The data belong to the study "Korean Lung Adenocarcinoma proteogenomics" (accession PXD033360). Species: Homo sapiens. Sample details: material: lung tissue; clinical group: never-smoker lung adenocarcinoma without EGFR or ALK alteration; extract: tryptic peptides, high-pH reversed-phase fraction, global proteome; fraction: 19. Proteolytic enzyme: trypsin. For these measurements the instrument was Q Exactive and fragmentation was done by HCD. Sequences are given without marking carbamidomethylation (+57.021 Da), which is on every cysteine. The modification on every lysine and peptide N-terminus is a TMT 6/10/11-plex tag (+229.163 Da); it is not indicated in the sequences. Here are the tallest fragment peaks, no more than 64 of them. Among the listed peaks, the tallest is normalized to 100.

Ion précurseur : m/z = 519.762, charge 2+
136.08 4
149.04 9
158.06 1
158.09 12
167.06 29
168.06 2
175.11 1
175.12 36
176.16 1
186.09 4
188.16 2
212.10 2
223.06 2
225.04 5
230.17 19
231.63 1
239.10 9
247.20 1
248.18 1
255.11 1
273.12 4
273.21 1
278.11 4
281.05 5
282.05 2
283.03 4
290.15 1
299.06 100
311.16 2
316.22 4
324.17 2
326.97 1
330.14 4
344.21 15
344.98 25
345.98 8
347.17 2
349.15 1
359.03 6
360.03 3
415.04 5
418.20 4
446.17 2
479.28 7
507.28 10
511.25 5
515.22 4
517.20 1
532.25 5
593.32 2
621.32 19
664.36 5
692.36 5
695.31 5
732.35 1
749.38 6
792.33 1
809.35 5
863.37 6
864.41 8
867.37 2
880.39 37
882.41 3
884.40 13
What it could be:
1) NYNAGDR (prob. 99%)
Calculated mass: 1037.5093 Da
Share of listed intensity explained: 38%
Bond coverage: 6 of 6
Protein: Lysozyme C (LYZ, P61626)
Residues: 62-68
Organism: Homo sapiens
Observed mass: 1037.509 Da
Cleavage: one end was not made by the enzyme
Annotation: 136.08 [imm(Y)] | 158.09 [y1-NH3] | 175.12 [y1] | 230.17 [whole tag] | 273.12 [y2-NH3] | 290.15 [y2] | 316.22 [a1] | 330.14 [y3-NH3] | 344.21 [b1] | 347.17 [y3] | 349.15 [int(YNA)] | 418.20 [y4] | 479.28 [a2] | 507.28 [b2] | 511.25 [prec-NH3^2+] | 515.22 [y5-NH3] | 532.25 [y5] | 593.32 [a3] | 621.32 [b3] | 664.36 [a4] | 692.36 [b4] | 695.31 [y6] | 732.35 [b5-NH3] | 749.38 [b5] | 864.41 [b6]